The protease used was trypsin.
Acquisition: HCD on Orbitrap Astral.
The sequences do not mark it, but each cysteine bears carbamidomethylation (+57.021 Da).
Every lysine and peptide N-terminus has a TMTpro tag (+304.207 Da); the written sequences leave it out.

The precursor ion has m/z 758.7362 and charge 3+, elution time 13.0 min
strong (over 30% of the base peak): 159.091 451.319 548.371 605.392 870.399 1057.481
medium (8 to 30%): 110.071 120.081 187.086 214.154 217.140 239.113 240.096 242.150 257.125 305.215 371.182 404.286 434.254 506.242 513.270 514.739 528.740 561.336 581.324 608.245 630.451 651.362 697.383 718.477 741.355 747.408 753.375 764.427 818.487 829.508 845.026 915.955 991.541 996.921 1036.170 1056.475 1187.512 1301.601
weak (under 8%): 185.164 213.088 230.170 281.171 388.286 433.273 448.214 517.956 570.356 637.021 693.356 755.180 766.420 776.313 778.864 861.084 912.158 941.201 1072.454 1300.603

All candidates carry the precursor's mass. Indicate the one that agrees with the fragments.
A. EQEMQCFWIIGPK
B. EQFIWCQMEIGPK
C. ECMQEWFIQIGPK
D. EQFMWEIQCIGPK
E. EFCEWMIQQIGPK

Which one? E, EFCEWMIQQIGPK.

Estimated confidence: almost certain
Ions assigned: y1+ 451.319, y2+ 548.371, y3+ 605.392, y4+ 718.477, b1+ 434.254, b2+ 581.324, b3+ 741.355, b4+ 870.399, b5+ 1056.475, b6+ 1187.512, b7+ 1300.603, y5-NH3+ 829.508, internal-IQ-CO 214.154, internal-IQ 242.150, internal-QQ 257.125, imm(F) 120.081, imm(W) 159.091, cleaved tag 305.215